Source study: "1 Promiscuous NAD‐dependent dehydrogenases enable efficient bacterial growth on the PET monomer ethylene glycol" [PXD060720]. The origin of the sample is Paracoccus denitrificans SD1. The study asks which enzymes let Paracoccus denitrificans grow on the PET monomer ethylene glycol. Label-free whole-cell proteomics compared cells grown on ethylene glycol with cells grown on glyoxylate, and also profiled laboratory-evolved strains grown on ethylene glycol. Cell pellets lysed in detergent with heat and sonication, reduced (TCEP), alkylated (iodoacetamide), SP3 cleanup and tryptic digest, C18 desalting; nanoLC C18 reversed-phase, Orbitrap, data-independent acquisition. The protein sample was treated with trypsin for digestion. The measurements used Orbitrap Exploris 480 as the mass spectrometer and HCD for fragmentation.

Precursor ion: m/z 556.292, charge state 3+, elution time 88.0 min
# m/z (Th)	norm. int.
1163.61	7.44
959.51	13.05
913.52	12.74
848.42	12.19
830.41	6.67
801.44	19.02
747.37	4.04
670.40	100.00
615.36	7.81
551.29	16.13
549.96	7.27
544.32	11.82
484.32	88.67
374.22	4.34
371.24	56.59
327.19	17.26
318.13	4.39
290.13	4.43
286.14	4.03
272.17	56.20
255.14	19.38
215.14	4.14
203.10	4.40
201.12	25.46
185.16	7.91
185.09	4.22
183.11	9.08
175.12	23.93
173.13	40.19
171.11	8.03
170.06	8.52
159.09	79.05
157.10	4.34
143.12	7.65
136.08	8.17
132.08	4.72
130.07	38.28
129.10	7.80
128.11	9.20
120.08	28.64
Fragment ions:
m/z 175.12: y1 +R
m/z 272.17: y2 +P
m/z 371.24: y3 +V
m/z 484.32: y4 +L
m/z 670.40: y5 +W
m/z 801.44: y6 +M
m/z 959.51: y8 +GT
m/z 1163.61: y10 +GF
m/z 201.12: b2 +VT
m/z 255.14: y2-NH3
m/z 327.19: y5-NH3 2+
m/z 183.11: b2-H2O
m/z 747.37: b8-H2O
m/z 848.42: b9-H2O
m/z 173.13: a2
m/z 185.09: int. TT-H2O
m/z 203.10: int. TT
m/z 290.13: int. MW-CO
m/z 318.13: int. MW
m/z 120.08: imm F
m/z 159.09: imm W
Possible identities: {"VTTTTGFGTMWLVPR": "99%"}
PTMs: none
Molecular formula: C76H119N19O21S
Calculated monoisotopic mass: 1665.8549 Da
Share of listed intensity explained: 77%
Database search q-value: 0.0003
Protein match: Transcriptional regulator, LysR family (Pden_3972, A1B944)
Taxon: Paracoccus denitrificans
Measured neutral mass: 1665.854 Da
Residues whose order the peaks leave open: V1-T2, G6-F7, G8-T9